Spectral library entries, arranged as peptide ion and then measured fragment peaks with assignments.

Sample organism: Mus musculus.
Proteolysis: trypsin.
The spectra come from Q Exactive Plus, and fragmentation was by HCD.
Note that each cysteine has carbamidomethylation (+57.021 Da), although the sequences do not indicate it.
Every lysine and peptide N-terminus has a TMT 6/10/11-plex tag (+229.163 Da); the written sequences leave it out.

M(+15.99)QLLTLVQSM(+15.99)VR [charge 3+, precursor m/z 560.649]
120.081 17
175.118 56 y1+
187.143 21
197.128 11
215.138 13
230.169 28 whole tag
239.137 13
253.134 15
274.186 13 y2+
287.166 16
295.679 23
309.677 16
313.206 11
377.204 25 b1+
394.230 23
416.742 12
441.265 33 b2-CH4SO+
444.254 33 y4-CH4SO+
450.282 12
505.262 100 b2+
508.252 23 y4+
517.297 10
526.352 12
554.348 28 b3-CH4SO+
555.285 15
572.313 63 y5-CH4SO+
579.133 12
590.350 12 a3+
618.346 45 b3+
636.309 37 y5+
667.432 18 b4-CH4SO+
671.381 51 y6-CH4SO+
731.429 19 b4+
735.378 19 y6+
750.468 21
768.478 17 b5-CH4SO+
784.466 20 y7-CH4SO+
814.464 25 b5-H2O+
832.475 19 b5+
885.510 24 y8-CH4SO+
Assignment confidence: 99%

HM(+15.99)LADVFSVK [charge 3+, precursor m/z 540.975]
108.044 33
110.071 21 imm(H)
120.080 86 imm(F)
136.075 18
158.092 7
159.112 8 internal SV-CO
175.118 25
183.148 9
187.107 13 internal SV
201.101 79
230.169 80 whole tag
245.181 16
248.179 17
257.634 74 b2++
268.180 12
294.164 8
300.179 34
314.176 42 b3++
317.696 9
323.017 17
339.232 9 a1+
349.695 17 b4++
367.227 43 b1+
375.209 32
376.274 98 y1+
407.208 100 b5++
435.765 8
450.264 16 b2-CH4SO+
475.342 42 y2+
492.230 11
514.262 22 b2+
522.274 8
523.111 10
562.373 68 y3+
627.346 9 b3+
651.387 9
709.442 34 y4+
749.410 39 b5-CH4SO+
813.408 34 b5+
923.542 7 y6+
Assignment confidence: 99%

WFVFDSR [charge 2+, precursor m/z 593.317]
110.072 4
112.076 4
116.071 4
119.049 6
120.081 10 imm(F)
136.076 45
158.092 11 y1-NH3+
175.119 16 y1+
188.160 3
227.102 8
230.170 34 whole tag
244.140 4 y2-H2O+
245.124 10 y2-NH3+
248.181 6
262.151 100 y2+
388.254 6 a1+
390.279 28
392.226 3
408.289 86
416.249 15 b1+
426.300 26
451.763 5
465.761 9
526.362 4
533.295 7
535.323 3 a2+
547.292 16
563.318 14 b2+
568.814 4
575.351 5
582.810 18
631.337 4
662.386 11 b3+
681.860 10
695.858 23
924.481 14 b5+
1028.499 3
1029.503 4
1030.503 4
1164.620 4
Assignment confidence: 99%

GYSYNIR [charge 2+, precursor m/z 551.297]
110.071 21
112.087 10 imm(R-NH3)
116.071 11
136.075 79 imm(Y)
156.113 12
158.092 26 y1-NH3+
175.118 100 y1+
177.098 9
188.159 7
200.139 10
223.107 8 internal YS-CO
230.169 70 whole tag
243.145 8
244.148 79
245.180 14
248.180 50
251.102 7 internal YS
259.196 8 a1+
263.190 17
271.176 11 y2-NH3+
278.113 8 internal YN
287.189 21 b1+
288.202 13 y2+
304.189 31
376.274 12
385.217 10 y3-NH3+
422.258 13 a2+
450.254 20 b2+
491.323 12
509.291 11 a3+
519.276 10 b3-H2O+
537.285 57 b3+
672.351 17 a4+
700.348 32 b4+
786.395 13 a5+
814.390 60 b5+
872.421 10
943.460 22
944.458 46
946.468 39
Assignment confidence: 99%

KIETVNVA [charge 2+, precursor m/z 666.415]
110.071 2
136.075 2
165.090 3
167.092 2
167.098 2
176.159 2
186.123 9
189.123 3 y2+
214.118 5
230.169 16 whole tag
245.180 3
248.180 3
263.191 100
280.219 3
294.216 4
333.269 2
336.761 4
350.759 3
401.282 5
415.279 24
443.789 5
451.806 15
456.798 4 b4-H2O++
465.804 31 b4++
468.277 4
501.340 14
506.331 2 b5-H2O++
515.337 22 b5++
549.849 3
558.362 9
572.359 53 b6++
573.354 2
587.425 5 b1+
607.895 3
608.396 3
621.893 11 b7++
657.905 5 precursor-NH3++
829.552 4 b3+
930.598 4 b4+
1143.710 3 b6+
Assignment confidence: 98%